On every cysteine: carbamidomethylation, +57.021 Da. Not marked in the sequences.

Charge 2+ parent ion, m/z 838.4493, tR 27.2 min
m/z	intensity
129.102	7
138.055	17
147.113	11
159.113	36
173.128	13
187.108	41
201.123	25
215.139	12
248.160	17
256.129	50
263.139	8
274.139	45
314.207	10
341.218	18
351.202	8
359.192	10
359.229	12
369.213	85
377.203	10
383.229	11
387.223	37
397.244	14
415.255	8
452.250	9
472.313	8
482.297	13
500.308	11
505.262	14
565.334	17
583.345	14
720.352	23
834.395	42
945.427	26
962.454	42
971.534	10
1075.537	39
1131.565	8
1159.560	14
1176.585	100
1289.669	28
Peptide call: SVSLITLQNSQQETK (confident, 99%)
Molecular formula: C70H122N20O27 | Theoretical neutral mass: 1674.8788 Da | Intensity explained: 87% | Bonds covered: 12 of 14 | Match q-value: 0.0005 | Neutral mass: 1674.884 Da | Order not shown by the fragments: S1-V2, S10-Q11
Peak assignments: 129.10 y1-H2O; 147.11 y1; 159.11 a2; 173.13 internal SL-CO; 187.11 b2; 201.12 internal SL; 215.14 internal IT; 248.16 y2; 256.13 b3-H2O; 274.14 b3; 314.21 internal SLI; 359.19 y3-H2O; 359.23 a4; 369.21 b4-H2O; 377.20 y3; 387.22 b4; 415.26 internal SLIT; 472.31 a5; 482.30 b5-H2O; 500.31 b5; 505.26 y4; 583.35 b6-H2O; 720.35 y6; 834.40 y7; 945.43 y8-NH3; 962.45 y8; 1075.54 y9; 1159.56 y10-NH3; 1176.59 y10; 1289.67 y11

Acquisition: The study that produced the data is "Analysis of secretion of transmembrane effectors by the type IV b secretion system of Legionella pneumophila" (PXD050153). Species: Legionella pneumophila. Sucrose gradient membrane fractionation into 12 fractions, optional 8 M urea extraction, SDS-PAGE, in-gel trypsin/chymotrypsin digestion; Easy-nLC 1200 reversed phase 57 or 87 min gradient, Q Exactive HF data-dependent HCD. Proteolysis was carried out with trypsin. The data were collected using HCD fragmentation.